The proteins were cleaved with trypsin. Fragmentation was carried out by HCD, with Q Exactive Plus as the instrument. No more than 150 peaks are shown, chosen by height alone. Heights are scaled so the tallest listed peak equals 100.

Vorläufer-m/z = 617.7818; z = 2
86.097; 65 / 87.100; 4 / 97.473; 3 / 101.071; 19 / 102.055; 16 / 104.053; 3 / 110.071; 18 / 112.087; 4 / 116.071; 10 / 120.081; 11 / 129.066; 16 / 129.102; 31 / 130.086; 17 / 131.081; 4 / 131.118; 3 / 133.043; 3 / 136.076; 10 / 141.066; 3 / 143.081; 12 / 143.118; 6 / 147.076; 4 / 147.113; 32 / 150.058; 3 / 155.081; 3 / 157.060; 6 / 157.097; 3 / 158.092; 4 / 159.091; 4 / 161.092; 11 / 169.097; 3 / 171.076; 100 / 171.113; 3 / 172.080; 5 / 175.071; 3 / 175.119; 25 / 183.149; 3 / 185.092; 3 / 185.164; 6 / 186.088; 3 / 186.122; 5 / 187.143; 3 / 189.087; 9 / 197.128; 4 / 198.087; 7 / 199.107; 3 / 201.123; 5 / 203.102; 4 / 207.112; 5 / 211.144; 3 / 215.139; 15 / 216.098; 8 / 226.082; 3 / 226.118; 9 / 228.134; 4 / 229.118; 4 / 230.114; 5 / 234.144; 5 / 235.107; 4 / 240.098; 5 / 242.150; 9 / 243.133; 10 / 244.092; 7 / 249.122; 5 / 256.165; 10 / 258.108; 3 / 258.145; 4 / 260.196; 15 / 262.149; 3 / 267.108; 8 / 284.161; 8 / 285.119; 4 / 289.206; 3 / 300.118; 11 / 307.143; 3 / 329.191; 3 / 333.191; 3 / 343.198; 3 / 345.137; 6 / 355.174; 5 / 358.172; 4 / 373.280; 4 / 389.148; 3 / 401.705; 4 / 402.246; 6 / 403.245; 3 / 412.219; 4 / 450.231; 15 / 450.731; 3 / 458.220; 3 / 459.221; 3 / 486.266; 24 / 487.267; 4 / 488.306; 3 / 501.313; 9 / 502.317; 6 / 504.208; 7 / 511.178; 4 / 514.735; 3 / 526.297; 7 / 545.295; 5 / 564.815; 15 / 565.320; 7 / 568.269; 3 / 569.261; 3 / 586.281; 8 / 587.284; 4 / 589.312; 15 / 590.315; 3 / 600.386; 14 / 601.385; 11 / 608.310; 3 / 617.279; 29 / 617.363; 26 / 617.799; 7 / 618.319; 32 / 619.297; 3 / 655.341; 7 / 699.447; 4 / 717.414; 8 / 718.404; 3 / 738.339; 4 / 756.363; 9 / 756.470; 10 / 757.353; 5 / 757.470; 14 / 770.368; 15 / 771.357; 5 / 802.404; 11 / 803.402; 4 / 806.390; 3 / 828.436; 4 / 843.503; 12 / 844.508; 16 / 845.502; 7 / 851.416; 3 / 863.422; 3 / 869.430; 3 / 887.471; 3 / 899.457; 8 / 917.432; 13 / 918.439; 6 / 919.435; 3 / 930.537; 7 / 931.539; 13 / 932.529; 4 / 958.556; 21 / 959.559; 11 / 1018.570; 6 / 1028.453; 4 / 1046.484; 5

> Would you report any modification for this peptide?
Yes: deamidation on N5.

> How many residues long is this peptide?
10 residues.

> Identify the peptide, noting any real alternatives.
STEFN[Deamidated]EHELK
Match probability: 0.99

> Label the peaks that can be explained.
147.113 = y1; 260.196 = y2; 526.297 = y4; 655.341 = y5; 770.368 = y6; 917.432 = y7; 459.221 = y7^2; 1046.484 = y8; 189.087 = b2; 129.102 = y1-H2O; 130.086 = y1-NH3; 514.735 = y8-H2O^2; 171.076 = b2-H2O; 300.118 = b3-H2O; 161.092 = a2; 511.178 = int(N[Deamidated]EHE); 86.097 = L/I immonium; 102.055 = E immonium; 110.071 = H immonium; 120.081 = F immonium; 87.100 = L/I immonium isotope; 172.080 = b2-H2O isotope; 918.439 = y7 isotope; 919.435 = y7 2nd isotope